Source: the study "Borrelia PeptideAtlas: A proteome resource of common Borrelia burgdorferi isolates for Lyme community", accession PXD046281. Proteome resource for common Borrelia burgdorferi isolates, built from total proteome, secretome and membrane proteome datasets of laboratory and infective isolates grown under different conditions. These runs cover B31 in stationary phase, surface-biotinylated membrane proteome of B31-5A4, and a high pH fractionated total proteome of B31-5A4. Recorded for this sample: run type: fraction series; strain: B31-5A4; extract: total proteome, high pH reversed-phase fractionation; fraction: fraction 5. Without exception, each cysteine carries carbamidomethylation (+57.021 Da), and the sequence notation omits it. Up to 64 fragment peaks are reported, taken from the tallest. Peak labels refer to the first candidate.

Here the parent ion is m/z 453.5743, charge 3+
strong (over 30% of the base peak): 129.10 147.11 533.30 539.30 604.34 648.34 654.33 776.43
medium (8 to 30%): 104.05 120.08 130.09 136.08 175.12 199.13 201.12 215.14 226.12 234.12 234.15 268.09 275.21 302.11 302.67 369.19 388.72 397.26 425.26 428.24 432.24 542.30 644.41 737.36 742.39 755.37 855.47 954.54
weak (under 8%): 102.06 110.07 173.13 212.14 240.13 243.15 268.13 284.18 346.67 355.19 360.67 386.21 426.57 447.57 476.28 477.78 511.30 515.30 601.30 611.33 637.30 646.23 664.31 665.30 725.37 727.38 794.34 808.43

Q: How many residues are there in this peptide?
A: Number of residues: 10.

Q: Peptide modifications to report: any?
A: Yes: oxidation on M1.

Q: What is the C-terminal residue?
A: Lysine (K)

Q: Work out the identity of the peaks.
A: y1+ (147.11), y5+ (742.39), y6+ (855.47), y6++ (428.24), y7+ (954.54), y7++ (477.78), y1-H2O+ (129.10), y1-NH3+ (130.09), y5-NH3+ (725.37), b2-CH4SO+ (212.14), precursor-CH4SO+++ (432.24), precursor-H2O+++ (447.57), Imm-E (102.06), Imm-M (104.05), Imm-F (120.08), Imm-Y (136.08)

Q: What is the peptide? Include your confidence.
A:
- M(ox)KEVIYRFEK | confident, 99%